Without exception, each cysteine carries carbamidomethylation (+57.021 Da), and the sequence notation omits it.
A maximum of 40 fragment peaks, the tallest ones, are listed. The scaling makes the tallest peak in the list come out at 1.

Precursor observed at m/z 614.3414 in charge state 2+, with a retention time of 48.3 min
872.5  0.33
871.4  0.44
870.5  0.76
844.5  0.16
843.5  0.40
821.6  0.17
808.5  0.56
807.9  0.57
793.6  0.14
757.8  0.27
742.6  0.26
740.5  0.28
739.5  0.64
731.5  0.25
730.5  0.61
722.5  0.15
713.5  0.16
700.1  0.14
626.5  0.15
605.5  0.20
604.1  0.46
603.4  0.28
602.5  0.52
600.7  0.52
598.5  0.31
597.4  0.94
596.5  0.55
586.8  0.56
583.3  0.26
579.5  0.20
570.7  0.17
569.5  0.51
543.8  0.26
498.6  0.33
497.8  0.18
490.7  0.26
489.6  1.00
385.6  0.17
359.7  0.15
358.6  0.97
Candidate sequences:
  VGDLLQIMPNK (almost certain)
Chemical formula: C54H94N14O16S | Calculated mass: 1226.6693 Da | Matched intensity: 48% | Bonds covered: 5 of 10 | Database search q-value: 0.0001 | Organism: Chlamydomonas reinhardtii | Precursor neutral mass: 1226.668 Da | Residues whose order the peaks leave open: V1-L4, P9-K11
Fragment annotation: 358.6 is y3; 359.7 is y3 isotope; 385.6 is b4; 489.6 is y4; 490.7 is y4 isotope; 602.5 is y5; 605.5 is precursor-H2O^2+; 626.5 is b6; 713.5 is y6-NH3; 722.5 is b7-NH3; 730.5 is y6; 731.5 is y6 isotope; 739.5 is b7; 740.5 is b7 isotope; 843.5 is y7; 844.5 is y7 isotope; 870.5 is b8; 871.4 is b8 isotope

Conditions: The material is from Chlamydomonas reinhardtii. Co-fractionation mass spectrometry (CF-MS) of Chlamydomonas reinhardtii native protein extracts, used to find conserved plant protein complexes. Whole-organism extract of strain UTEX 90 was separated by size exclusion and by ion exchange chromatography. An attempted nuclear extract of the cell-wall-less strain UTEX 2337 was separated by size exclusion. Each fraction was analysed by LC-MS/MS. Sample details: run type: fraction series; material: whole cells; fraction: 50. The proteins were cleaved with trypsin. The spectra were recorded with CID fragmentation. The fragment scans are low resolution (about ±0.5 m/z).